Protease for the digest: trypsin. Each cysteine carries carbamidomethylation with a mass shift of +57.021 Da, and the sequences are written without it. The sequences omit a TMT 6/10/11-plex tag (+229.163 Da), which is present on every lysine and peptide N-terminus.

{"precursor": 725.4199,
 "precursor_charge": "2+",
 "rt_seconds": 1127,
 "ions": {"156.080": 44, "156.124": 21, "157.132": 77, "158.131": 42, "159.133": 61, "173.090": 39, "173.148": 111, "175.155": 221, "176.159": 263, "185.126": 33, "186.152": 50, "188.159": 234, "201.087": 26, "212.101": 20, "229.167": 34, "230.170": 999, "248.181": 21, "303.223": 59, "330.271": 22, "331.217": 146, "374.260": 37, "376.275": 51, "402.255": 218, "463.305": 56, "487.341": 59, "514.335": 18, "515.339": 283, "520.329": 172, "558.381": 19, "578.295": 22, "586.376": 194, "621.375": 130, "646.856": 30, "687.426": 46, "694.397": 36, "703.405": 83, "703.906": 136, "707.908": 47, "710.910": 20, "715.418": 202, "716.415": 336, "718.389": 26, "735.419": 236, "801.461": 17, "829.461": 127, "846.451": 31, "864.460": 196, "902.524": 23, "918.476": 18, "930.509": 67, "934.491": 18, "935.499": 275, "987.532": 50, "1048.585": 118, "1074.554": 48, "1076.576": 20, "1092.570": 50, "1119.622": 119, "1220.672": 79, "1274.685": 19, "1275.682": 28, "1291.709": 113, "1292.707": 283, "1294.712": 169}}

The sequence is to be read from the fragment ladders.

Precursor m/z 725.4199 at 2+ works out to 1448.825 Da neutral mass.

y series, C-terminal residue first, counted from water plus a proton (19.018):
y1 376.275: +357.257 = K(+229.16)
y2 463.305: +87.030 = S
y3 520.329: +57.024 = G
y4 621.375: +101.046 = T
y5 735.419: +114.044 = N
y6 864.460: +129.041 = E
y7 935.499: +71.039 = A
y8 1048.585: +113.086 = L/I
y9 1119.622: +71.037 = A
Taking the last y ion from MH+ leaves 330.21 = T with the terminal +229.16

b-ion ladder, read starting at the N-terminus, from a single proton (1.007):
b1 331.217: +330.210 = T with the terminal +229.16
b2 402.255: +71.038 = A
b3 515.339: +113.084 = L/I
b4 586.376: +71.037 = A
b5 715.418: +129.042 = E
b6 829.461: +114.043 = N
b7 930.509: +101.048 = T
b8 987.532: +57.023 = G
b9 1074.554: +87.022 = S
Final b -> MH+ less water: 357.27 = K(+229.16)

The peptide assignment is TALAENTGSK, for which the calculated mass is 1448.824 Da. The mass differences alone cannot distinguish L from I.

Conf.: 99%
Ions assigned:
m/z 173.090: internal AE-CO
m/z 201.087: internal AE
m/z 230.170: intact tag
m/z 303.223: a1
m/z 331.217: b1
m/z 374.260: a2
m/z 376.275: y1
m/z 402.255: b2
m/z 463.305: y2
m/z 487.341: a3
m/z 515.339: b3
m/z 520.329: y3
m/z 558.381: a4
m/z 586.376: b4
m/z 621.375: y4
m/z 687.426: a5
m/z 715.418: b5
m/z 716.415: precursor-H2O(2+)
m/z 718.389: y5-NH3
m/z 735.419: y5
m/z 801.461: a6
m/z 829.461: b6
m/z 846.451: y6-H2O
m/z 864.460: y6
m/z 918.476: y7-NH3
m/z 930.509: b7
m/z 935.499: y7
m/z 987.532: b8
m/z 1048.585: y8
m/z 1074.554: b9
m/z 1119.622: y9